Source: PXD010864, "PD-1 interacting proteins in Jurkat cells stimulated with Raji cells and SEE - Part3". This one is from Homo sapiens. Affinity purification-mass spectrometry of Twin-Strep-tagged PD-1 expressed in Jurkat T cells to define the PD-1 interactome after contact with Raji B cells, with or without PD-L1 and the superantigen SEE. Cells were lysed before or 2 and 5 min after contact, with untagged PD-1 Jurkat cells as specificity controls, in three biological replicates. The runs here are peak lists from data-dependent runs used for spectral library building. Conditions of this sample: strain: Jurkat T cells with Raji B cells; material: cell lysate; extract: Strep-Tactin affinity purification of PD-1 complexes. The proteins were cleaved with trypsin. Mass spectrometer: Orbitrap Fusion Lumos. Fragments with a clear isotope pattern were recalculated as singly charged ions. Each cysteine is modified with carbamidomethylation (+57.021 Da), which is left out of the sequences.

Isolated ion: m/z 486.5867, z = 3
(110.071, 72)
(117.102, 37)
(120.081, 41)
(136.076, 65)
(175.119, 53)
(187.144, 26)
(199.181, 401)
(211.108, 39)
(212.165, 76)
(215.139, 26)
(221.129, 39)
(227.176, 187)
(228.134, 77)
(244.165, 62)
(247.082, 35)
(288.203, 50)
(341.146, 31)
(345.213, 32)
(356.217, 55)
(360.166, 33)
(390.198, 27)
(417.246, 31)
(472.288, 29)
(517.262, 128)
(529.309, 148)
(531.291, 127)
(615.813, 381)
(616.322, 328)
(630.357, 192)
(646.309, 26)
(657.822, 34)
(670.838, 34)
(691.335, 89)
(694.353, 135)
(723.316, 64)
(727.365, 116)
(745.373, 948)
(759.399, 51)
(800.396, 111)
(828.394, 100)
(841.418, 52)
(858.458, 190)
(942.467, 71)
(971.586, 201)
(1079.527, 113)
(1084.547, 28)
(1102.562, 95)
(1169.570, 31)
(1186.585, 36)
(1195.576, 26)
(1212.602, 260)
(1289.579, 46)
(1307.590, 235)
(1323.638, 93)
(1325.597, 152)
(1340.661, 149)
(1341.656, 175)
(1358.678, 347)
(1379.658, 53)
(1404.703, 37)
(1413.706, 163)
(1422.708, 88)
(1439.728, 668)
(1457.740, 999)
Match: VQQAELHTGSLPR and a sodium ion in place of a proton (+21.982 Da), position not fixed by the fragments (0.90)
Source protein: Acetyl-CoA carboxylase 1 (ACACA, Q13085)
Fragment annotation: 110.071 is immonium H; 175.119 is y_1; 211.108 is b_2-NH3; 228.134 is b_2; 472.288 is y_4; 529.309 is y_5; 615.813 is y_11²⁺; 630.357 is y_6; 670.838 is y_12-H2O²⁺; 691.335 is b_6; 828.394 is b_7; 1084.547 is y_10-H2O; 1102.562 is y_10; 1186.585 is b_11; 1212.602 is y_11-H2O; 1340.661 is y_12-H2O; 1341.656 is y_12-NH3; 1358.678 is y_12; 1457.740 is prec